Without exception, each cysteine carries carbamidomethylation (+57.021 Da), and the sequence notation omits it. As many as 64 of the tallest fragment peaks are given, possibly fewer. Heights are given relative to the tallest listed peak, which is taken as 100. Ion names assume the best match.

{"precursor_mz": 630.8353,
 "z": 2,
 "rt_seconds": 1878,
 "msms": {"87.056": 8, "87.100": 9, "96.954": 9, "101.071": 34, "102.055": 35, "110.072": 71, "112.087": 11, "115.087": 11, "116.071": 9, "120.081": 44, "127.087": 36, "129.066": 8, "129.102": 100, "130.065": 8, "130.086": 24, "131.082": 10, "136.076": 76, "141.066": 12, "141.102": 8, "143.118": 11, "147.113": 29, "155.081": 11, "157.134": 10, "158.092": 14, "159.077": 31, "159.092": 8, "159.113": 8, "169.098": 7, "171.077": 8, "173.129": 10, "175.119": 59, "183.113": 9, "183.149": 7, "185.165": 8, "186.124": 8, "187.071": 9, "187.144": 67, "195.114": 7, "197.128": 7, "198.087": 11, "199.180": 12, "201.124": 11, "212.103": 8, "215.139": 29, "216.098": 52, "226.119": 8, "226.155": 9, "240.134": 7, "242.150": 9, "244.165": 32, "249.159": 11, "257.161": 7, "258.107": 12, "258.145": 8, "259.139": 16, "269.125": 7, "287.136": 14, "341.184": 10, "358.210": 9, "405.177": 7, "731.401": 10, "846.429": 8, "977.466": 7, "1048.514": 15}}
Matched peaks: 147.113 -> y1 +K, 244.165 -> y2 +P, 358.210 -> y3 +N, 159.077 -> b2 +TG, 216.098 -> b3 +G, 287.136 -> b4 +A, 129.102 -> y1-H2O, 130.086 -> y1-NH3, 226.155 -> y2-H2O, 341.184 -> y3-NH3, 141.066 -> b2-H2O, 198.087 -> b3-H2O, 269.125 -> b4-H2O, 131.082 -> a2, 259.139 -> a4, 242.150 -> internal GAI, 405.177 -> internal QEF, 87.056 -> immonium N, 101.071 -> immonium Q, 102.055 -> immonium E, 120.081 -> immonium F
Sequence: TGGAIQEFVNPK
Estimated probability: 99%
Other candidates: nothing close
Modified residues: none
Elemental formula: C56H89N15O18
Intensity explained: 43%
Cleavages seen: 6 of 11
Order taken from the database: T1-G2, I5-V9

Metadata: enzyme=trypsin. Peptides were fragmented with HCD.